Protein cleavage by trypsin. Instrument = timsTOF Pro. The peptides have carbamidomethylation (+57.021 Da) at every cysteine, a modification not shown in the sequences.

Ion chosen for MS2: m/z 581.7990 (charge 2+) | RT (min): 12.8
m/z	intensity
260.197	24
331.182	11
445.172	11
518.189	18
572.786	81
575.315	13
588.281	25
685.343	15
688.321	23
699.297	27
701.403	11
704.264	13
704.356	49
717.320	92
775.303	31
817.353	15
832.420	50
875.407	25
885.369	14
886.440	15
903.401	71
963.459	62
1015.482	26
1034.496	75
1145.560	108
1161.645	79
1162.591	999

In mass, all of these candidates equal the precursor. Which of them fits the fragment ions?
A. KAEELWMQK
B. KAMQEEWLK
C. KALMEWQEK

B
Matched fragment ions of the b and y series: 2 for A, 10 for B and 2 for C.

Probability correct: 99%
Peak annotations:
y2: 260.20
b3: 331.18
internal EEW: 445.17
internal MQEE: 518.19
precursor-H2O 2+: 572.79
y4: 575.32
b5: 588.28
y5: 704.36
b6: 717.32
y6: 832.42
a7: 875.41
b7: 903.40
y7: 963.46
y8: 1034.50
precursor: 1162.59